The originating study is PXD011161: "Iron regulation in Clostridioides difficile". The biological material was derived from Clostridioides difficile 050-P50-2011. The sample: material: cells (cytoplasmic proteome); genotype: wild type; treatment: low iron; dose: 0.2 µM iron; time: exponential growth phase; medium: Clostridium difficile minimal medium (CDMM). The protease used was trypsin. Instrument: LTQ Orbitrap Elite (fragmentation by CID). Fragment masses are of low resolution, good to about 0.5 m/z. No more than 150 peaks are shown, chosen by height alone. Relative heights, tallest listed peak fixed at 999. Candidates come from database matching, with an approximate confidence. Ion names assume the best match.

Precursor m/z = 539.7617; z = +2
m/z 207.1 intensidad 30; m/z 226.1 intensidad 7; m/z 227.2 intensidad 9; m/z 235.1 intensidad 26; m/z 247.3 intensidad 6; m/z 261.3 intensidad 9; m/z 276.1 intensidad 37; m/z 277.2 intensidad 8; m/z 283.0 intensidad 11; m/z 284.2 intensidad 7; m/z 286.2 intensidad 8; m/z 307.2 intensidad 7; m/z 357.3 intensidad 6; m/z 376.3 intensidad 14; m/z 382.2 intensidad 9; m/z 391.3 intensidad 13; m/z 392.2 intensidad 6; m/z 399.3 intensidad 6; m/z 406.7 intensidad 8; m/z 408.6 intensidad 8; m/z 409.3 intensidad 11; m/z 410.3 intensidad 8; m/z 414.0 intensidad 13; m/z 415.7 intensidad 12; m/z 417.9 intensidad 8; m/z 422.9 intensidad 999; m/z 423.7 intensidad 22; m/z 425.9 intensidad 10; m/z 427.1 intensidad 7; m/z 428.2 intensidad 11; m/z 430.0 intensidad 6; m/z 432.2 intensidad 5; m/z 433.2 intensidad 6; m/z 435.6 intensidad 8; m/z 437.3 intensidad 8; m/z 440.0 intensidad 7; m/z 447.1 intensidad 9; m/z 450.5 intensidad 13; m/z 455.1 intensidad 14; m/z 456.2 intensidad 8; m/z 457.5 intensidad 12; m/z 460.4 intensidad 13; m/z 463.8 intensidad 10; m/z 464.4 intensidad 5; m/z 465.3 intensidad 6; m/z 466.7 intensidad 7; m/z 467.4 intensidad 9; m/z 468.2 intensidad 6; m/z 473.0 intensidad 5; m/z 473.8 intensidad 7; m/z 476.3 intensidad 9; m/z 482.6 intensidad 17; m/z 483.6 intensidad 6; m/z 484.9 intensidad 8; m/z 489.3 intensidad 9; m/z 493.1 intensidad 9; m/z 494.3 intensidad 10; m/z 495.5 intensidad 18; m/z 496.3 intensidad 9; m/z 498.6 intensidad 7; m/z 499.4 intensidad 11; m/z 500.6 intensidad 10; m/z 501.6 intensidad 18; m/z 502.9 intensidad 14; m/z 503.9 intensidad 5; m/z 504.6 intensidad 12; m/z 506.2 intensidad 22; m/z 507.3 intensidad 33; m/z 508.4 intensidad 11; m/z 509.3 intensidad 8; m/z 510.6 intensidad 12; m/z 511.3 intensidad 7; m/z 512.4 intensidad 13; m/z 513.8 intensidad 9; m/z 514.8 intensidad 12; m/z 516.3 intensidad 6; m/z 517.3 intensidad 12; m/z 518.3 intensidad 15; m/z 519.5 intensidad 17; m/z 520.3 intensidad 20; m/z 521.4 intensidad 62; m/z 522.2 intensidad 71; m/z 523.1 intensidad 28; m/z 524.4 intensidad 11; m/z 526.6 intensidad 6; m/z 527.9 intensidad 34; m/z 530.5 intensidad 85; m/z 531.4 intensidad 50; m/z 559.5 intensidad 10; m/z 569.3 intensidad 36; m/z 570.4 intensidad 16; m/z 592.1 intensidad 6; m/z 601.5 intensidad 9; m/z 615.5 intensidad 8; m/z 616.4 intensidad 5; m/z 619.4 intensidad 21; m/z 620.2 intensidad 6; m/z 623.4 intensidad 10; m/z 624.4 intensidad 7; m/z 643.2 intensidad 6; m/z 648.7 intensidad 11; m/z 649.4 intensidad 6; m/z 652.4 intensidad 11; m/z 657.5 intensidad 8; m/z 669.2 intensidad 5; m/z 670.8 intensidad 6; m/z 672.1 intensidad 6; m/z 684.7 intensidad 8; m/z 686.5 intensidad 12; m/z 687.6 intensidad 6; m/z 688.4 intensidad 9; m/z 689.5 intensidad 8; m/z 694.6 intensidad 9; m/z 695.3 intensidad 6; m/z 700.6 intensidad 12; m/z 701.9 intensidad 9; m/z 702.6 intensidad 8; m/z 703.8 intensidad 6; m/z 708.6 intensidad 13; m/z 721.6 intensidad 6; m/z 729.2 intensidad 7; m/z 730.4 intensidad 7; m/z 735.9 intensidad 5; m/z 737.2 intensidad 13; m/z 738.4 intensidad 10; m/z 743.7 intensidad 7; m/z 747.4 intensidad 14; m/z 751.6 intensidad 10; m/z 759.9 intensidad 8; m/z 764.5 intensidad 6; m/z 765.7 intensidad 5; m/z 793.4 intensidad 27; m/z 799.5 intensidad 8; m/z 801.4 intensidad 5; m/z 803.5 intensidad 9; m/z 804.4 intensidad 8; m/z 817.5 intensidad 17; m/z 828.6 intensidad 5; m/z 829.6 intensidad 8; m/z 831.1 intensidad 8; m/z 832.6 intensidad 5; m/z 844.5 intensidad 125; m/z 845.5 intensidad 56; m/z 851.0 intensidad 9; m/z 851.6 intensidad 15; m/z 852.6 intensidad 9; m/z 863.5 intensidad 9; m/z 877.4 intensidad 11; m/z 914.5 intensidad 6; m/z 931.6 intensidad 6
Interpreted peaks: 422.9 is y7++ | 844.5 is y7+ | 530.5 is parent-H2O++ | 845.5 is y7+ isotope | 276.1 is y2+ | 207.1 is a2+ | 235.1 is b2+ | 619.4 is y5+
Proposed peptides:
1) SFPQVEDTR (99%)
Modified residues: none
Formula: C46H71N13O17
Matched intensity: 47%
Backbone bonds with an ion: 3 of 8
Protein: Flagellar M-ring protein (fliF, A0A9P3U153)
Location: 146-154
Species: Clostridioides difficile
Precursor neutral mass: 1077.509 Da
Order not fixed by the main ion series: S1-F2, P3-Q4, V5-D7, T8-R9